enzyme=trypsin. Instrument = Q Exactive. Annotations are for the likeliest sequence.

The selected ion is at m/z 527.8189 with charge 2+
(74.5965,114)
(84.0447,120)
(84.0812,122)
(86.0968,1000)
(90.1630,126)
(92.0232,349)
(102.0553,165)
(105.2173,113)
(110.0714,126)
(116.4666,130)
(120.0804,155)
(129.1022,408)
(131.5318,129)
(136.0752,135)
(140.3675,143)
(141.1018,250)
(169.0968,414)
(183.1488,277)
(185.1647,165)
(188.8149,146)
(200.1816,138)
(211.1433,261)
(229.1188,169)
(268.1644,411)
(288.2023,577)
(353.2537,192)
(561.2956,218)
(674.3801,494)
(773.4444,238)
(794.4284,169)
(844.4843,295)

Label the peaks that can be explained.
288.2023 = y2 +LR | 561.2956 = y5 +SAD | 674.3801 = y6 +I | 773.4444 = y7 +V | 844.4843 = y8 +A | 211.1433 = b2 +LP | 183.1488 = a2 | 141.1018 = int. PA-28 | 169.0968 = int. PA | 229.1188 = int. DL | 268.1644 = int. PAV | 86.0968 = immonium L/I

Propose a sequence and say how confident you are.
1. LPAVISADLR	99%

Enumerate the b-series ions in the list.
b2.

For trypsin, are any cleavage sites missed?
None were missed.